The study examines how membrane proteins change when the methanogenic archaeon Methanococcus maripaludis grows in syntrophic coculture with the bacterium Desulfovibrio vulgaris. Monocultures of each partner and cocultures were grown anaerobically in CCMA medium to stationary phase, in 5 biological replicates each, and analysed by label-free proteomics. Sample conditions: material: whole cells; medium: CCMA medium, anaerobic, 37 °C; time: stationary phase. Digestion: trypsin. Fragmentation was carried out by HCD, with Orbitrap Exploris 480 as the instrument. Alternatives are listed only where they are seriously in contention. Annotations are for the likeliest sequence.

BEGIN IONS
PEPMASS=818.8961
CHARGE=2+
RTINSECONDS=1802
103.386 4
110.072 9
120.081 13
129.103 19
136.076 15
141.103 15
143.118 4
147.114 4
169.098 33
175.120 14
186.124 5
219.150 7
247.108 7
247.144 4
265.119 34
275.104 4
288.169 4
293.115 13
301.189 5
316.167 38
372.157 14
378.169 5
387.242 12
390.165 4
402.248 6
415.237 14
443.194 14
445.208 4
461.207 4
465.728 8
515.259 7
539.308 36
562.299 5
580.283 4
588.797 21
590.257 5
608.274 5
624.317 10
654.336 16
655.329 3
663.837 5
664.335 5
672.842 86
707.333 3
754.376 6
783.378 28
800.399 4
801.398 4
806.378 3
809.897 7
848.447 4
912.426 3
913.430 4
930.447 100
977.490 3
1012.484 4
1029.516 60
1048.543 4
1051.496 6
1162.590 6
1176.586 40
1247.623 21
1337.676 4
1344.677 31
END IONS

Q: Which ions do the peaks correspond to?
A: immonium H 110.072, immonium F 120.081, immonium Y 136.076, internal-PA-CO 141.103, internal-PA 169.098, y1 175.120, internal-FV-CO 219.150, internal-FV 247.144, a2 265.119, b2-H2O 275.104, b2 293.115, internal-PAF 316.167, b3-H2O 372.157, b3 390.165, y3 402.248, internal-PAFV 415.237, b4-H2O 443.194, b4 461.207, y7++ 465.728, y8++ 515.259, y4 539.308, y9-NH3++ 580.283, y9++ 588.797, b5 608.274, y10++ 624.317, y5 654.336, y11-H2O++ 663.837, y11-H2O++ iso1 664.335, y11++ 672.842, y12++ 754.376, y6 783.378, parent-H2O++ 809.897, y7 930.447, y8-NH3 1012.484, y8 1029.516, y9 1176.586, y10 1247.623, y11 1344.677

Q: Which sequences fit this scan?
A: EYPAFVFEDHNIR
Posterior probability: 99%

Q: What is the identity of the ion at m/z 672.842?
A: The signal at m/z 672.842 is annotated y11++: the last 11 residues (PAFVFEDHNIR), charge 2+.

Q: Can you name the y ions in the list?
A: y1, y3, y4, y5, y6, y7, y8, y9, y10, y11 and y12.

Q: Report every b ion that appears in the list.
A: b2, b3, b4 and b5.